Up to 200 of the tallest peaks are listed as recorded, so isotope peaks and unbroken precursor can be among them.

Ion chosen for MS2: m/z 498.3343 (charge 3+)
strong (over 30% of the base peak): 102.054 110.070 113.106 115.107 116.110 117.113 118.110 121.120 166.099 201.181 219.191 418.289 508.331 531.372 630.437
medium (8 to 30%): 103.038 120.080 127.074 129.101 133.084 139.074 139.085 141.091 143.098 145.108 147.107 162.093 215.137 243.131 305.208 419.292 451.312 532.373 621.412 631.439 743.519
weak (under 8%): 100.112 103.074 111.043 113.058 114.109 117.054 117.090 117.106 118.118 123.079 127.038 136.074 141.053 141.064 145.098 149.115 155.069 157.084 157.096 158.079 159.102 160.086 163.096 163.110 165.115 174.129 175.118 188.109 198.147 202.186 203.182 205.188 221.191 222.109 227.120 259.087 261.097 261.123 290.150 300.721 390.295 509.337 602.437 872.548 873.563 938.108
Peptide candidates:
* (+304.21)-ILVLELGK(+304.21) 99%
Modifications: an iTRAQ 8-plex tag on the N-terminus and an iTRAQ 8-plex tag on K8
Chemical formula: C56[13C]14H125N15[15N]2O17
Calculated monoisotopic mass: 1491.9850 Da
Error: -2.6 ppm
Cleavages seen: 7 of 7
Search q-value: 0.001
Neutral mass: 1491.981 Da
Assigned peaks:
451.312 → y1 +K(+304.21)
508.331 → y2 +G
621.412 → y3 +L
418.289 → b1 +(+304.21)-I
531.372 → b2 +L
630.437 → b3 +V
743.519 → b4 +L
390.295 → a1
602.437 → a3
102.054 → Imm-E
305.208 → cleaved tag
113.106 → reporter
114.109 → reporter
115.107 → reporter
116.110 → reporter
117.106 → reporter
117.113 → reporter
118.110 → reporter
118.118 → reporter
121.120 → reporter
419.292 → b1 iso1
509.337 → y2 iso1
532.373 → b2 iso1
631.439 → b3 iso1

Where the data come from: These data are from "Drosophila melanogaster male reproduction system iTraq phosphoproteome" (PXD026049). Material from Drosophila melanogaster was analysed. The proteins underwent trypsin digestion. Fragmentation by HCD; spectra measured on Q Exactive HF.